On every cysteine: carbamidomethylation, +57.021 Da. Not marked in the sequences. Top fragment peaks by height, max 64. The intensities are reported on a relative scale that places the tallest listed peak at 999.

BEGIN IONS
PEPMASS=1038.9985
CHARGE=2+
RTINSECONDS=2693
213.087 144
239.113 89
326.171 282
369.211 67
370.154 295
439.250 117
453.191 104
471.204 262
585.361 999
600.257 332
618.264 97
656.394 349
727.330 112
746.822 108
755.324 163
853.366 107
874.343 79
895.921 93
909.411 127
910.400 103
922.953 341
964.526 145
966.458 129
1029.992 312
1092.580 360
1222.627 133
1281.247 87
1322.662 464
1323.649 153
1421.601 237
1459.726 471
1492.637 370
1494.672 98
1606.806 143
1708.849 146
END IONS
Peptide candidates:
1) TMHTFHTEGAGGGHAPDIIK (99%)
Modifications: none
Molecular formula: C90H137N27O28S
Calculated monoisotopic mass: 2075.9847 Da
Precursor error: -1.1 ppm
Intensity explained: 83%
Protein match: Urease subunit beta (ureB, P69996)
Protein's organism: Helicobacter pylori
Measured neutral mass: 2075.982 Da
Marked peaks:
PD internal	213.087
HT internal	239.113
PDI internal	326.171
b3	370.154
b4-H2O	453.191
b4	471.204
y5	585.361
b5-H2O	600.257
b5	618.264
y6	656.394
a6	727.330
b15++	746.822
b6	755.324
b18++	909.411
y18++	922.953
y10	964.526
parent-H2O++	1029.992
y12	1092.580
y14	1322.662
b14	1421.601
y15	1459.726
b15	1492.637
y16	1606.806

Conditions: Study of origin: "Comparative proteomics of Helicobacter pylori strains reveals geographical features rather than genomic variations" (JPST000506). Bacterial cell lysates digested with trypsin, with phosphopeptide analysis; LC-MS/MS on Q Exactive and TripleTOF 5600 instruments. Proteins were digested with trypsin.